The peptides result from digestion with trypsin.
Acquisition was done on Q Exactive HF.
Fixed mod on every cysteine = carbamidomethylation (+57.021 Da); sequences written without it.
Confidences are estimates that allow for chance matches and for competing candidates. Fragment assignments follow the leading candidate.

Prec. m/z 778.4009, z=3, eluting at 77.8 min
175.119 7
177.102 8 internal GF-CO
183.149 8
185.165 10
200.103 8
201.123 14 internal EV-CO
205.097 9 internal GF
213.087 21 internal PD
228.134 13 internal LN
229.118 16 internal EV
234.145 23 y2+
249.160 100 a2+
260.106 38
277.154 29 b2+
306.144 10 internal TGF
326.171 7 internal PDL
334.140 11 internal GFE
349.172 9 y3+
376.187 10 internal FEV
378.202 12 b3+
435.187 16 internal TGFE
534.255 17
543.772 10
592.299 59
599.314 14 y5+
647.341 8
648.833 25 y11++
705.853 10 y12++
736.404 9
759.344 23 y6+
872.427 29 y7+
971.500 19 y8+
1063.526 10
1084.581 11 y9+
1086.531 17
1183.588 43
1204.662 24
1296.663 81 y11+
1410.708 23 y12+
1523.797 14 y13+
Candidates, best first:
#1 YLTGFEVLNPDLVICHLDSK | very strong
PTMs: only the fixed ones
Molecular formula: C106H165N25O32S
Calculated mass: 2332.1773 Da
Precursor error: +1.5 ppm
Bond coverage: 12 of 19
Observed mass: 2332.181 Da
Order not shown by the fragments: Y1-L2, G4-V7, P10-D11, H16-L17, S19-K20